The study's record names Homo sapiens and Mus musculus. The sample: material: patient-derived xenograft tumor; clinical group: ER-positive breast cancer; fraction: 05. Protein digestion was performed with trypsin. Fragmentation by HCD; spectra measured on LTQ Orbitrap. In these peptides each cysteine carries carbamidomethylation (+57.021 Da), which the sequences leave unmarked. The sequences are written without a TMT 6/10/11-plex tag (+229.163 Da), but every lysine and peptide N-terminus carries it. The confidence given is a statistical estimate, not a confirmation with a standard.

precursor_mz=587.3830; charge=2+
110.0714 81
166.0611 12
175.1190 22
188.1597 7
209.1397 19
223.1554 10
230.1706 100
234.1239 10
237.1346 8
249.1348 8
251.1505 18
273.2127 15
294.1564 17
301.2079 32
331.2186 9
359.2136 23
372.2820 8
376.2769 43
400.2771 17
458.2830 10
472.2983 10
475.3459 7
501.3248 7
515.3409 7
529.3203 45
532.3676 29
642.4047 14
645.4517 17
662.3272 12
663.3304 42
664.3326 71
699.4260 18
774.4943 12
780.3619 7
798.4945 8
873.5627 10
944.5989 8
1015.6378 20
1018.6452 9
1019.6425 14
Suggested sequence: AVELGVK
Estimated confidence: 0.50
Other candidates: AVEIGVK (0.50)
Observed mass: 1172.751 Da
Annotation (first sequence):
110.0714 81 ?
166.0611 12 ?
175.1190 22 ?
188.1597 7 ?
209.1397 19 ?
223.1554 10 ?
230.1706 100 intact tag
234.1239 10 ?
237.1346 8 ?
249.1348 8 ?
251.1505 18 ?
273.2127 15 a(1)
294.1564 17 ?
301.2079 32 b(1)
331.2186 9 ?
359.2136 23 ?
372.2820 8 a(2)
376.2769 43 y(1)
400.2771 17 b(2)
458.2830 10 ?
472.2983 10 ?
475.3459 7 y(2)
501.3248 7 a(3)
515.3409 7 y(3)-17
529.3203 45 b(3)
532.3676 29 y(3)
642.4047 14 b(4)
645.4517 17 y(4)
662.3272 12 ?
663.3304 42 ?
664.3326 71 ?
699.4260 18 b(5)
774.4943 12 y(5)
780.3619 7 ?
798.4945 8 b(6)
873.5627 10 y(6)
944.5989 8 ?
1015.6378 20 ?
1018.6452 9 ?
1019.6425 14 ?